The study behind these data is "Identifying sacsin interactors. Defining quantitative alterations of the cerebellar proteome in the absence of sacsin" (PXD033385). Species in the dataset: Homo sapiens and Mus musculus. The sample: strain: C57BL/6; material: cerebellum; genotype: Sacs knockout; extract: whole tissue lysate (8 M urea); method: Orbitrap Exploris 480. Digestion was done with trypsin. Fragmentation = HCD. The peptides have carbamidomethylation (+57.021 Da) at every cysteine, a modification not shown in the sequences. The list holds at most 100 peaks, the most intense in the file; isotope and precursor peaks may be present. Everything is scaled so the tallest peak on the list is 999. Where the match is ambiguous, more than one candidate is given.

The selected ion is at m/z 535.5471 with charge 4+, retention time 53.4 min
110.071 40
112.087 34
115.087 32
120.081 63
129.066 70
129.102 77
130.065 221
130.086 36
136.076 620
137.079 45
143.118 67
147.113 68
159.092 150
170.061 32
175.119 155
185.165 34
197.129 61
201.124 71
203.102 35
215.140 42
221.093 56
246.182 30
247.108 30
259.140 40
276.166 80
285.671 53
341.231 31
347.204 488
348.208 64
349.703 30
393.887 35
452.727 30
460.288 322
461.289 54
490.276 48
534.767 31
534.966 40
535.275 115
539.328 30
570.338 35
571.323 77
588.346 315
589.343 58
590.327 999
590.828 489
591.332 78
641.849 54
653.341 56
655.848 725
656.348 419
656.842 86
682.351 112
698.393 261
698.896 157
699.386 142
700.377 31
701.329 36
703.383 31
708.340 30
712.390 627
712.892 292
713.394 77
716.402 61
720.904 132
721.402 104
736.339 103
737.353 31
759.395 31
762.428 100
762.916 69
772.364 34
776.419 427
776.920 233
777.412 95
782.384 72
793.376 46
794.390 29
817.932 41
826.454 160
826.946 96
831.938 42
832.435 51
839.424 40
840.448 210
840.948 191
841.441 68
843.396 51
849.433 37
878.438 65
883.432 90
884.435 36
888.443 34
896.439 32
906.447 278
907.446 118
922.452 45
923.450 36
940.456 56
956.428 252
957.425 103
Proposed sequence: ALRPEVERLDMLQQIATR
Reliability: very high
Precursor error: -1.7 ppm | Matched intensity: 56% | Species: Mus musculus | Order taken from the database: A1-R3, P4-D10
Fragment assignments: 175.119 [y1] | 276.166 [y2] | 347.204 [y3] | 460.288 [y4] | 588.346 [y5] | 716.402 [y6] | 341.231 [b3] | 590.327 [b10 2+] | 393.887 [b10 3+] | 655.848 [b11 2+] | 712.390 [b12 2+] | 776.419 [b13 2+] | 840.448 [b14 2+] | 259.140 [y2-NH3] | 570.338 [y5-H2O] | 571.323 [y5-NH3] | 285.671 [y5-H2O 2+] | 698.393 [y6-H2O] | 349.703 [y6-H2O 2+] | 703.383 [b12-H2O 2+] | 831.938 [b14-NH3 2+] | 112.087 [imm R-NH3] | 348.208 [y3 isotope] | 461.289 [y4 isotope] | 590.828 [b10 2+ isotope] | 591.332 [b10 2+ 2nd isotope] | 656.348 [b11 2+ isotope] | 712.892 [b12 2+ isotope] | 713.394 [b12 2+ 2nd isotope] | 776.920 [b13 2+ isotope] | 832.435 [b14-NH3 2+ isotope] | 840.948 [b14 2+ isotope]